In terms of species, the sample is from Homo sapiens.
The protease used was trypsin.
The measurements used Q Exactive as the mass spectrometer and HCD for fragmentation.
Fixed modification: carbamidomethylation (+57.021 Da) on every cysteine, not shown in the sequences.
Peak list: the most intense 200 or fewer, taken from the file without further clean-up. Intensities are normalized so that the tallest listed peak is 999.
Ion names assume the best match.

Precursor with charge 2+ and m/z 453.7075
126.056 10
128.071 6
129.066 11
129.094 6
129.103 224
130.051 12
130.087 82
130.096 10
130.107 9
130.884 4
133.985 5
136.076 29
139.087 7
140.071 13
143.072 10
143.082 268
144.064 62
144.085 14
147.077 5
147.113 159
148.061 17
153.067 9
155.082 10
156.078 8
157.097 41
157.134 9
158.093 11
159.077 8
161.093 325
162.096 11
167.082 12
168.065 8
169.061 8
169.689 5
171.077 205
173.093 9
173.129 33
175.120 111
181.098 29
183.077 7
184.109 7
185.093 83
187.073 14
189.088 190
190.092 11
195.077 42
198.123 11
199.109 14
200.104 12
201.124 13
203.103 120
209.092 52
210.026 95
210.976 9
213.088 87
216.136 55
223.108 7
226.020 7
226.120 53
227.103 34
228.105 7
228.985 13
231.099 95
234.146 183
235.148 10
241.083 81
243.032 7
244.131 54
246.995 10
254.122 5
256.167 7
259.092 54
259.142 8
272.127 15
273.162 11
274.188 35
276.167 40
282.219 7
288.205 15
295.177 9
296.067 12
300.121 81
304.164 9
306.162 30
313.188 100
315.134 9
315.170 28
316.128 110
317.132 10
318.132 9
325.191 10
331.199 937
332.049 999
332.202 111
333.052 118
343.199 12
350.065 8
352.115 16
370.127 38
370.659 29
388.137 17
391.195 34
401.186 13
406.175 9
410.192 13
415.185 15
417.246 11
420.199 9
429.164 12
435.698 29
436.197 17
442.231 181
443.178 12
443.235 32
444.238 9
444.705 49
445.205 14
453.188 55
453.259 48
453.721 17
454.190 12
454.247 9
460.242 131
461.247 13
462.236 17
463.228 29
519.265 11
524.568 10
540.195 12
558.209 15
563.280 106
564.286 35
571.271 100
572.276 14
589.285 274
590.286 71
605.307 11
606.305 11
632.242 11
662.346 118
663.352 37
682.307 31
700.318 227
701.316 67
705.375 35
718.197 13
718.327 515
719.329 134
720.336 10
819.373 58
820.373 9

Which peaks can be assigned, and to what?
  147.113 y1 +K
  234.146 y2 +S
  331.199 y3 +P
  460.242 y4 +E
  589.285 y5 +E
  718.327 y6 +E
  819.373 y7 +T
  410.192 y7 2+
  189.088 b2 +ST
  129.103 y1-H2O
  130.087 y1-NH3
  216.136 y2-H2O
  313.188 y3-H2O
  442.231 y4-H2O
  571.271 y5-H2O
  700.318 y6-H2O
  401.186 y7-H2O 2+
  171.077 b2-H2O
  300.121 b3-H2O
  429.164 b4-H2O
  558.209 b5-H2O
  161.093 a2
  444.705 parent-H2O 2+
  157.097 internal-PS-CO
  167.082 internal-PS-H2O
  185.093 internal-PS
  199.109 internal-EP-CO
  203.103 internal-TE-CO
  209.092 internal-EP-H2O
  213.088 internal-TE-H2O
  227.103 internal-EP
  231.099 internal-TE
  241.083 internal-EE-H2O
  259.092 internal-EE
  370.127 internal-EEE-H2O
  388.137 internal-EEE
  443.178 internal-EEPS
  162.096 a2 M+1
  190.092 b2 M+1
  228.105 internal-EP M+1
  235.148 y2 M+1
  332.202 y3 M+1
  443.235 y4-H2O M+1
  444.238 y4-H2O M+2
  445.205 parent-H2O 2+ M+1
  461.247 y4 M+1
  572.276 y5-H2O M+1
  590.286 y5 M+1
  701.316 y6-H2O M+1
  719.329 y6 M+1
  720.336 y6 M+2
  820.373 y7 M+1

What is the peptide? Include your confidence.
- STEEEPSK - 0.99

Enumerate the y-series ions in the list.
y1, y2, y3, y4, y5, y6 and y7.

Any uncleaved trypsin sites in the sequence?
It has none.